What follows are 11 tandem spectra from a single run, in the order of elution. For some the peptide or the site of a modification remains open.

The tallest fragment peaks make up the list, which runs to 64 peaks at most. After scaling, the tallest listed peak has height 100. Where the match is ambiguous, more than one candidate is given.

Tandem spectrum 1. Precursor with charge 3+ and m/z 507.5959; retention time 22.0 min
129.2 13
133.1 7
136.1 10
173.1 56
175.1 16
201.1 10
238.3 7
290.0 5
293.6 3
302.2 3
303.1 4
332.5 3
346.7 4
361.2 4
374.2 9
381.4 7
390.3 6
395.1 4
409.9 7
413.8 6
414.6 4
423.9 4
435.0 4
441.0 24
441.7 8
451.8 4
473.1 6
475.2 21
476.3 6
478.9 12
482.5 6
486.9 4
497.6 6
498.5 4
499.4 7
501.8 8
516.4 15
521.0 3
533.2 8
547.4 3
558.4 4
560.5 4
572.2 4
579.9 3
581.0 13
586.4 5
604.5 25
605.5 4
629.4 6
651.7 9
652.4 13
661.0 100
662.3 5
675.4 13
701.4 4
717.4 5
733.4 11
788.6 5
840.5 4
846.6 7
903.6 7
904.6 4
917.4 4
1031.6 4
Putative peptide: SLC[Carbamidomethyl]EKDLAETAKR
Estimated probability: 99%
Taxon: Methylorubrum extorquens
Matched peaks:
y11++: 661.0
a2: 173.1
y5: 604.5
y11+++: 441.0
y4: 475.2
y1: 175.1
y9++: 516.4
y10++: 581.0
y6: 675.4
y12+++: 478.9
b6: 733.4
b2: 201.1
y3: 374.2
b7: 846.6
y8: 903.6
y4 iso1: 476.3
y7: 788.6
y12++: 717.4
y5-H2O: 586.4
b7++: 423.9
y5 iso1: 605.5
y9: 1031.6
b3: 361.2
b8: 917.4
y8 iso1: 904.6

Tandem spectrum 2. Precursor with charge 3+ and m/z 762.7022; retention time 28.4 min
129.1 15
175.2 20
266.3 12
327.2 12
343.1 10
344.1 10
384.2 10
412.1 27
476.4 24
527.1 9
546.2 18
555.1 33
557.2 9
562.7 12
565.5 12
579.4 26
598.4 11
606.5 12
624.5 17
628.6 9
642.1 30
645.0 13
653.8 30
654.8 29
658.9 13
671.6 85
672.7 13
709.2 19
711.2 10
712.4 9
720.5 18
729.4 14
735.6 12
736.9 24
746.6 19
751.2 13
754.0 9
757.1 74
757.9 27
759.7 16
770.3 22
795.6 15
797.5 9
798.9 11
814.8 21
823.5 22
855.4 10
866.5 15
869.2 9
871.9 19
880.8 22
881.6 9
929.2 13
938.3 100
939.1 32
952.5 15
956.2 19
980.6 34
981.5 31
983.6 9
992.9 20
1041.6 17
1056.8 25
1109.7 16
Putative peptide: [Gln->pyro-Glu]-QYHDDQVTAHKNATDLYKR
Estimated probability: 99%
Taxon: Methylorubrum extorquens
Matched peaks:
y16++: 938.3
y17+++: 671.6
p-H2O+++: 757.1
y8: 980.6
y9++: 555.1
b11++: 653.8
y4: 579.4
b18++: 1056.8
b6: 770.3
y15++: 880.8
y1: 175.2
b13++: 746.6
b9: 1041.6
y7: 866.5
y6: 795.6
b11-H2O++: 645.0
y11++: 658.9
a3: 384.2
b17-H2O++: 983.6

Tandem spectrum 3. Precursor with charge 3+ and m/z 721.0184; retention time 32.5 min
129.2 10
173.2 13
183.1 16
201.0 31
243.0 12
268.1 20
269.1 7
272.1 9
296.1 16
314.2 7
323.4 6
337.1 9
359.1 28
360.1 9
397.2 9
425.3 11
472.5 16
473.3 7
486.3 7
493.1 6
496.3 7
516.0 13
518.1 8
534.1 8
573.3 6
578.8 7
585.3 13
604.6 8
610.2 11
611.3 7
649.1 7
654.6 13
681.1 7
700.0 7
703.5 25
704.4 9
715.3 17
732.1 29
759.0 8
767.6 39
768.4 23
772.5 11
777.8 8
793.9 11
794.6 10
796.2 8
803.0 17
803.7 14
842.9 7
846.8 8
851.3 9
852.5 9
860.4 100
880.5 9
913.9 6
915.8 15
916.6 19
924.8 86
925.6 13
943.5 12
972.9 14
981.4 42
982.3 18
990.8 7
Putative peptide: EAIENAAFRESPEETKPDK
Estimated probability: 99%
Taxon: Methylorubrum extorquens
Matched peaks:
y15++: 860.4
y16++: 924.8
y17++: 981.4
y13++: 767.6
b2: 201.0
y12++: 732.1
y3: 359.1
y14++: 803.0
p-H2O+++: 715.3
b3-H2O: 296.1
y8++: 472.5
b2-H2O: 183.1
a2: 173.2
y9++: 516.0
y17+++: 654.6
y8: 943.5
b6-H2O or b11++: 610.2
y3 iso1: 360.1
b3: 314.2

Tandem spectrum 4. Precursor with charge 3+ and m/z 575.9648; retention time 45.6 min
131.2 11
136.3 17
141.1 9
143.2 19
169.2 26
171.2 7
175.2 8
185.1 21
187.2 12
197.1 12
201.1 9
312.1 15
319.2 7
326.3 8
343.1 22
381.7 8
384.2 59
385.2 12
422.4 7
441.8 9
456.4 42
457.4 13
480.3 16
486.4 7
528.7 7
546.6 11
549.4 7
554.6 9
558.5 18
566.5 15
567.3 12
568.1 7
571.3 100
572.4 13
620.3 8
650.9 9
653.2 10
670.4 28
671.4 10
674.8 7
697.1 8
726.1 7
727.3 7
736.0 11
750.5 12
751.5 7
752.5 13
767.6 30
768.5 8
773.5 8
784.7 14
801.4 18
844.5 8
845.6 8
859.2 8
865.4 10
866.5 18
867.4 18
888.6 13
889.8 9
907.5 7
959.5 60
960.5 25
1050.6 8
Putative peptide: ASGERETLDPVDLPAR
Estimated probability: 99%
Taxon: Methylorubrum extorquens
Matched peaks:
y5: 571.3
b9: 959.5
y7++: 384.2
y4: 456.4
y7 or b15-H2O++: 767.6
y6: 670.4
b9 iso1: 960.5
y3: 343.1
b9++: 480.3
y14++: 784.7
y4 iso1: 457.4
y5 iso1: 572.4
y7-NH3: 750.5
a2: 131.2
y6 iso1: 671.4
b2-H2O: 141.1
y8++: 441.8
b8: 844.5
y1: 175.2
y7-NH3 iso1: 751.5
b10++: 528.7

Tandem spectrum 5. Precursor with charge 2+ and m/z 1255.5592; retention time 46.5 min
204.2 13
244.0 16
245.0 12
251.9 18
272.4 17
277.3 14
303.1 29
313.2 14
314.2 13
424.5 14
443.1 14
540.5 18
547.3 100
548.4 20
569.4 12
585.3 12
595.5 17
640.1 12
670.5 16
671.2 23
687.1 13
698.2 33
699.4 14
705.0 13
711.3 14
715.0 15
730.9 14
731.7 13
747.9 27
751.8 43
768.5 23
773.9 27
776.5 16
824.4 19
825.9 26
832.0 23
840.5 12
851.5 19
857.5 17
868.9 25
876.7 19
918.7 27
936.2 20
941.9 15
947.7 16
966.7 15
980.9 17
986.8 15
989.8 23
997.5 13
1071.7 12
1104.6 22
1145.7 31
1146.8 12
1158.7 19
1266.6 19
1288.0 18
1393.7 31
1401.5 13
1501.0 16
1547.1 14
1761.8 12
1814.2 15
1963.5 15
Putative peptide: TMAAGEHPYGC[Carbamidomethyl]TGVNSQSDPFVGK
Estimated probability: 90%
Matched peaks:
y5: 547.3
b7: 698.2
y3: 303.1
b15++: 773.9
y5 iso1: 548.4
b7 iso1: 699.4
y2: 204.2
b10-H2O: 997.5
b17: 1761.8

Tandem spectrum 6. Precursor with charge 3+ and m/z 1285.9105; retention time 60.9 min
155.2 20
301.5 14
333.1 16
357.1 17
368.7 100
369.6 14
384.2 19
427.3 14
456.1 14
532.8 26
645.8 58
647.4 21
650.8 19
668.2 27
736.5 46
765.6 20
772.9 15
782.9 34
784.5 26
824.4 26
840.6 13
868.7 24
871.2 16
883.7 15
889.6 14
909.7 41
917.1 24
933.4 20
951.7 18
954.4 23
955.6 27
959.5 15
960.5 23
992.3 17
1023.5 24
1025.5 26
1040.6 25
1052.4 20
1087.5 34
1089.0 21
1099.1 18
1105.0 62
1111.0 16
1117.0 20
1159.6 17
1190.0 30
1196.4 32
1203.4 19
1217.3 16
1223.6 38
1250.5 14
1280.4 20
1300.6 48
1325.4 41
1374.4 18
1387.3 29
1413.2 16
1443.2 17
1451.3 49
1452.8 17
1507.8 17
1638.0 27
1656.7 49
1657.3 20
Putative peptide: GLTGTDPEAIEGDSTFEGDVENETTPEGGVDPNHRGR
Estimated probability: 90%
Taxon: Methylorubrum extorquens
Matched peaks:
y6++: 368.7
y31+++: 1105.0
y12++: 645.8
y31++: 1656.7
y27++: 1451.3
y24++: 1300.6
y6: 736.5
b10: 955.6
b9-H2O: 824.4
y10++: 532.8
y16++: 868.7
y8-NH3 or y17++: 933.4
b33-H2O++: 1657.3
y28++: 1507.8
b18++: 889.6

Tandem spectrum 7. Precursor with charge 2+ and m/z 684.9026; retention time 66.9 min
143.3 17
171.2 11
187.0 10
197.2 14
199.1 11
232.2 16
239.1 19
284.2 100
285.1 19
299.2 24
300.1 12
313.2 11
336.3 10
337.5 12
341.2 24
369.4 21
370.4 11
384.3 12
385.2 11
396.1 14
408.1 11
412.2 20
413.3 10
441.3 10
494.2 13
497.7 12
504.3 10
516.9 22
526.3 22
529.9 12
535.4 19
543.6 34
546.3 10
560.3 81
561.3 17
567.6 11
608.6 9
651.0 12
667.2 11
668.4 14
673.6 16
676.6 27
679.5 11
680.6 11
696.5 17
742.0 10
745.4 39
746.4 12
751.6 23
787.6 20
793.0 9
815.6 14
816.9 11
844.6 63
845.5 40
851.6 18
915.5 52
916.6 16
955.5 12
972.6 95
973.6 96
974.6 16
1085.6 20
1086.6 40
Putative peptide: IGIIGAGNIGGTLGR
Estimated probability: 99%
Matched peaks:
b3: 284.2
y11: 972.6
y6: 560.3
y9: 844.6
y10: 915.5
y9 iso1: 845.5
y12++: 543.6
y8: 787.6
y12: 1085.6
y6 iso1: 561.3
b8: 696.5
y10 iso1: 916.6
y2: 232.2
y7: 673.6
a8: 668.4
y11-NH3: 955.5
b8-NH3: 679.5
b2: 171.2

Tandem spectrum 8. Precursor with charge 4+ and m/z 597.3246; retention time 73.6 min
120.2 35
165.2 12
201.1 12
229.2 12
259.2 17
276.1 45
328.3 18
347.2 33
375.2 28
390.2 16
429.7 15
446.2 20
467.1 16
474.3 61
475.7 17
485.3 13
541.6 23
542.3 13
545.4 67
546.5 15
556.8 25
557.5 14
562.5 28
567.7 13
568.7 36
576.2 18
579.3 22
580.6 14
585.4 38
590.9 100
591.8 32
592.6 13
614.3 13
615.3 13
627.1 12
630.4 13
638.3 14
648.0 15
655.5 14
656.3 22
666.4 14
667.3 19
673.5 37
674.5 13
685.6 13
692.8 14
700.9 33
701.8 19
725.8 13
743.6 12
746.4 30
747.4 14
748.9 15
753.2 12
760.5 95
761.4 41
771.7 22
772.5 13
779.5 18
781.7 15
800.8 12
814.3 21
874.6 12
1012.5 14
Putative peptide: FQAVNADPKSEVNLLSQAVVTR
Estimated probability: 98%
Matched peaks:
y7: 760.5
y5: 545.4
y4: 474.3
b2 or y2: 276.1
y7 iso1: 761.4
y6: 673.5
F immonium: 120.2
b3: 347.2
b13++: 700.9
b7: 746.4
y3: 375.2
b4: 446.2
y2-NH3 or b2-NH3: 259.2
y18+++: 648.0
y5 iso1: 546.5
b7 iso1: 747.4
b5-H2O: 542.3
b6-NH3: 614.3
y6 iso1: 674.5

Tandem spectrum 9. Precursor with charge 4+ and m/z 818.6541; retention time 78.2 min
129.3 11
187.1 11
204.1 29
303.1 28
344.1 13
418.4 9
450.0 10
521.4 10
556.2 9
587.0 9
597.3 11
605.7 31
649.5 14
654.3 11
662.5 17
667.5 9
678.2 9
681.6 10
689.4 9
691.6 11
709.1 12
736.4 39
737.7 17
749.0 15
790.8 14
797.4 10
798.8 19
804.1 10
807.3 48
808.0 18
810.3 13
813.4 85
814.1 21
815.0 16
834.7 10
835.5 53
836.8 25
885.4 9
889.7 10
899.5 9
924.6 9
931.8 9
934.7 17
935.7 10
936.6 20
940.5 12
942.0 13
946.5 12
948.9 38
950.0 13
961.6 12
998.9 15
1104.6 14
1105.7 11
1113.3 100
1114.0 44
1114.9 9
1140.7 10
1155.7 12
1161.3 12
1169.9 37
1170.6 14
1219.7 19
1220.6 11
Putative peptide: KC[Carbamidomethyl]LESAIANAENNHDLDVDDLVVSQAFVGK
Estimated probability: 90%
Taxon: Methylorubrum extorquens
Matched peaks:
b20++: 1113.3
b22+++: 813.4
y8: 835.5
y7: 736.4
b21++: 1169.9
y2: 204.1
y3: 303.1
y9: 934.7
y6: 649.5
b11-NH3: 1170.6
y2-NH3: 187.1
b15++: 834.7
y9 iso1: 935.7
y5: 521.4
b6: 689.4
y8++: 418.4

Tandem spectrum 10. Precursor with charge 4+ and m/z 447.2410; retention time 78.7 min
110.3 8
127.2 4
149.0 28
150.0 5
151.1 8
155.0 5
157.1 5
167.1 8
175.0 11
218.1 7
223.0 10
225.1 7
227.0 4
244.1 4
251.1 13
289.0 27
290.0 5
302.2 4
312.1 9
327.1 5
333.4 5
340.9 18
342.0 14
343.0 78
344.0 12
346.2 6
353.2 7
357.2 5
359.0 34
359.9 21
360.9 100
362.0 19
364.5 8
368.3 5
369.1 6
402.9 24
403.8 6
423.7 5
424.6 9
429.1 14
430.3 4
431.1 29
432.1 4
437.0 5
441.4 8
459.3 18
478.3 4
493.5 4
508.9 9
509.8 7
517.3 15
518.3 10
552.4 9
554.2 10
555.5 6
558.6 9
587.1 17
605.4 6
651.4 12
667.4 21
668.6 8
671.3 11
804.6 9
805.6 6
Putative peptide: C[Carbamidomethyl]GALDPGVVLHLIEHR
Estimated probability: 99%
Taxon: Methylorubrum extorquens
Matched peaks:
b3: 289.0
y6++: 402.9
y5: 667.4
y7++: 459.3
y10++: 587.1
b5: 517.3
y1: 175.0
b7: 671.3
y4: 554.2
y8++: 508.9
y2: 312.1
y9++: 558.6
y5 iso1: 668.6
b2: 218.1

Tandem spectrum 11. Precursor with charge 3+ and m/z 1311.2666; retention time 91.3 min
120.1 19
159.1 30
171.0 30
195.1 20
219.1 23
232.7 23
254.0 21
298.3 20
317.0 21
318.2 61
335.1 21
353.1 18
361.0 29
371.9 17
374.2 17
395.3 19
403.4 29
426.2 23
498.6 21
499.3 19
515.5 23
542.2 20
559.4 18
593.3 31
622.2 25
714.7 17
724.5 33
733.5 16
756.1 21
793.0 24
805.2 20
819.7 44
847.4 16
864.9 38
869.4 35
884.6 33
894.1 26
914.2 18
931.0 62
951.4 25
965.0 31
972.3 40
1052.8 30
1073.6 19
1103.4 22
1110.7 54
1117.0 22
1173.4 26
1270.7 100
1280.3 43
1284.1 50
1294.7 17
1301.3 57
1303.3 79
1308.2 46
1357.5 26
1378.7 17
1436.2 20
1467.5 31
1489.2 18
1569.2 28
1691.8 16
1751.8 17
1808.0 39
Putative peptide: VAM[Oxidation]LTTADQDGTLNSRPMWNNEIDENGDVWFFTK
Estimated probability: 70%
Other possibilities: VAMLTTADQDGTLNSRPM[Oxidation]WNNEIDENGDVWFFTK [20%]
Taxon: Methylorubrum extorquens
Matched peaks under the best match:
b3: 318.2
b8: 819.7
y31++: 1808.0
b14++: 724.5
b26++: 1467.5
W immonium: 159.1
b2: 171.0
y10++: 622.2
y4: 542.2
y3: 395.3
F immonium: 120.1
y29-H2O++: 1691.8

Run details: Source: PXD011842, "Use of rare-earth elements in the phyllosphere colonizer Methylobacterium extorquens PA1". Biological source: Methylorubrum extorquens PA1. The peptides result from digestion with trypsin. Run on Orbitrap Fusion, fragmented with HCD. Fragment masses are of low resolution, good to about 0.5 m/z.